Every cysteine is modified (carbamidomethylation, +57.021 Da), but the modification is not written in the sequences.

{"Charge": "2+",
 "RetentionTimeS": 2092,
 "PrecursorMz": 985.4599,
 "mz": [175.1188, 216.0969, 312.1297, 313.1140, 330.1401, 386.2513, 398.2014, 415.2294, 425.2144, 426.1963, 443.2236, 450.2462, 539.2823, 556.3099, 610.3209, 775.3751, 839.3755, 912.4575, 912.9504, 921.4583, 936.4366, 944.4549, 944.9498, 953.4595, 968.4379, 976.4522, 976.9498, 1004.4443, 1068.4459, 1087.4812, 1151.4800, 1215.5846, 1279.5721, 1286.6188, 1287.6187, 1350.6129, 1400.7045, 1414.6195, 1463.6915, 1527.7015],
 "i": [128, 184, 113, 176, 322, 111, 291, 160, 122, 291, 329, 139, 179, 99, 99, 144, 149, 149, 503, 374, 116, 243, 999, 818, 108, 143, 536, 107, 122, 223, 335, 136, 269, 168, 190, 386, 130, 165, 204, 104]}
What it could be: {"QSNILAKM(ox)NDEMEKM(ox)R": "fairly high", "QSNILAKM(ox)NDEM(ox)EKMR": "very low"}
PTMs: oxidation on M8 and oxidation on M15; Formula: C78H136N24O29S3; Precursor mass error: -0.7 ppm; Explained intensity: 62%; Bond coverage: 8 of 15; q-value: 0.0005
Assignments, taking the likeliest candidate: [(175.1188, "y1"), (450.2462, "y3"), (839.3755, "y6"), (1068.4459, "y8"), (1414.6195, "y11"), (1527.7015, "y12"), (216.0969, "b2"), (330.1401, "b3"), (443.2236, "b4"), (556.3099, "b5"), (386.2513, "y3-CH4SO"), (775.3751, "y6-CH4SO"), (1004.4443, "y8-CH4SO"), (1151.4800, "y9-CH4SO"), (1279.5721, "y10-CH4SO"), (1350.6129, "y11-CH4SO"), (1463.6915, "y12-CH4SO"), (312.1297, "b3-H2O"), (313.1140, "b3-NH3"), (425.2144, "b4-H2O"), (426.1963, "b4-NH3"), (539.2823, "b5-NH3"), (610.3209, "b6-NH3"), (415.2294, "a4"), (953.4595, "precursor-CH4SO²⁺"), (976.4522, "precursor-H2O²⁺"), (976.9498, "precursor-NH3²⁺")]

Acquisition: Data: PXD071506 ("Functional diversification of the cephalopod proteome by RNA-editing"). Species in the dataset: Homo sapiens and Doryteuthis pealeii. The study examines how extensive ADAR-mediated RNA editing (protein recoding) in the squid Doryteuthis pealeii reshapes the proteome, covering protein abundance, stability, subcellular localization, post-translational modifications and enzyme activity. It uses multi-protease abundance proteomics, phosphoproteomics and solvent-shift assays, with follow-up functional work on edited variants of the E3 ligase MARCHF5. Digestion was done with trypsin. These are HCD spectra acquired on Orbitrap Exploris 480.